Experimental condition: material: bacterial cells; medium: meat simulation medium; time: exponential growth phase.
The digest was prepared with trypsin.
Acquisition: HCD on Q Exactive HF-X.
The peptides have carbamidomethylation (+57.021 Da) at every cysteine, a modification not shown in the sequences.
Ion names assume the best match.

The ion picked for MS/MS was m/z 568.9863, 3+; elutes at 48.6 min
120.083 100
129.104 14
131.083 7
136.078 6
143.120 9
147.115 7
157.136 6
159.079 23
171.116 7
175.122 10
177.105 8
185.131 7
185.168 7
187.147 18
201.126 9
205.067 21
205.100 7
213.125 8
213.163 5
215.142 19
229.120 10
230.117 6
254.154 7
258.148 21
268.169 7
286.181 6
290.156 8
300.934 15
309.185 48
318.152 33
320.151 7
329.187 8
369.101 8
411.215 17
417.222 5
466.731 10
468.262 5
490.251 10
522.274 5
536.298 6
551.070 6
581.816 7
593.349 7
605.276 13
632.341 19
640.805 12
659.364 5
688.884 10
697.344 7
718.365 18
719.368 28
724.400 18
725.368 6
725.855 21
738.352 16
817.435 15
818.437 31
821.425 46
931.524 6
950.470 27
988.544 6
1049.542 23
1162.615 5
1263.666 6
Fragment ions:
| m/z | ion |
|---|---|
| 175.122 | y1 |
| 821.425 | y6 |
| 411.215 | y6++ |
| 950.470 | y7 |
| 1049.542 | y8 |
| 1162.615 | y9 |
| 581.816 | y9++ |
| 1263.666 | y10 |
| 632.341 | y10++ |
| 688.884 | y11++ |
| 724.400 | y12++ |
| 159.079 | b2 |
| 258.148 | b3 |
| 329.187 | b4 |
| 466.731 | y7-H2O++ |
| 131.083 | a2 |
| 268.169 | int. ALT-H2O |
| 286.181 | int. ALT |
| 136.078 | imm. Y |
Top candidate: TGVALTLVEPYEKER - 99%
Modified residues: none | Formula: C76H125N19O25 | Mass error: +16.2 ppm | Matched intensity: 31% | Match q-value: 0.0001 | Protein match: ATP-dependent RNA helicase DbpA (dbpA, A0AAW9K190) | Species: Carnobacterium maltaromaticum | Measured neutral mass: 1703.937 Da | Residues whose order the peaks leave open: T1-G2, P10-E14